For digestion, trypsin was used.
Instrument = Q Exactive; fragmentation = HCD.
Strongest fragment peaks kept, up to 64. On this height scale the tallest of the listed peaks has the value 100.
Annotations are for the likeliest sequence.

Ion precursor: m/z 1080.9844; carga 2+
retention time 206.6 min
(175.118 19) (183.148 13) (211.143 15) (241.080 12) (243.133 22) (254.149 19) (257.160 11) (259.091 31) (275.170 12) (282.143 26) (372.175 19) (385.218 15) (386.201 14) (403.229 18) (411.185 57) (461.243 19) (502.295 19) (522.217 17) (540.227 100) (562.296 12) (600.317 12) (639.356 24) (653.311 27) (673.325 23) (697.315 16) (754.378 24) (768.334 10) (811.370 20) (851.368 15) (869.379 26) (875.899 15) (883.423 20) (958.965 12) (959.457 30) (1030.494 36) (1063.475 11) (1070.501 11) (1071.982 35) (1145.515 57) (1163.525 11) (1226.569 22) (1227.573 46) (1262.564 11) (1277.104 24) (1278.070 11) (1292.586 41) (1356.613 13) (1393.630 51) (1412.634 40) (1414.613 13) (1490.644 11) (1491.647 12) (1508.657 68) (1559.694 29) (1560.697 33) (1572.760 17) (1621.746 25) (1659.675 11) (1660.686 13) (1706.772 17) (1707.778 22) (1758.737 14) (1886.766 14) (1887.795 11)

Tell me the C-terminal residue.
That is lysine (K).

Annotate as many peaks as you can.
| m/z | ion |
|---|---|
| 540.227 | b5 |
| 1508.657 | y12 |
| 1145.515 | y9 |
| 411.185 | b4 |
| 1393.630 | y11 |
| 1292.586 | y10 |
| 1030.494 | y8 |
| 1071.982 | precursor-H2O 2+ |
| 259.091 | int EE |
| 653.311 | b6 |
| 869.379 | b8 |
| 282.143 | b3 |
| 1621.746 | y13 |
| 639.356 | y5 |
| 754.378 | y6 |
| 243.133 | int LE |
| 883.423 | y7 |
| 811.370 | y13 2+ |
| 502.295 | y4 |
| 372.175 | int LEE |
| 254.149 | a3 |
| 403.229 | y3 |
| 522.217 | b5-H2O |
| 697.315 | y11 2+ |
| 385.218 | y3-H2O |
| 875.899 | y14 2+ |
| 851.368 | b8-H2O |
| 386.201 | y3-NH3 |
| 1758.737 | b15 |
| 1660.686 | b14 M+1 |
| 275.170 | y2 |
| 1491.647 | y12-NH3 |
| 241.080 | int EE-H2O |
| 1659.675 | b14 |
| 257.160 | y2-H2O |
| 1490.644 | y12-H2O |
| 768.334 | b7 |

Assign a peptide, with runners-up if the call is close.
[Gln->pyro-Glu]-QGLEELDTFDFEDHVQQK, 99%

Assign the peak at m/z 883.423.
m/z 883.423 is labelled y7, which refers to the last 7 residues (EDHVQQK), charge 1+.

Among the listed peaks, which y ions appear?
y2, y3, y4, y5, y6, y7, y8, y9, y10, y11, y12, y13 and y14.

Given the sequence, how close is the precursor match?
The expected m/z is 1080.9896, making the error -4.9 ppm.

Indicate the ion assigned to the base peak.
The annotation at m/z 540.227 is b5, which stands for the first 5 residues (QGLEE), charge 1+.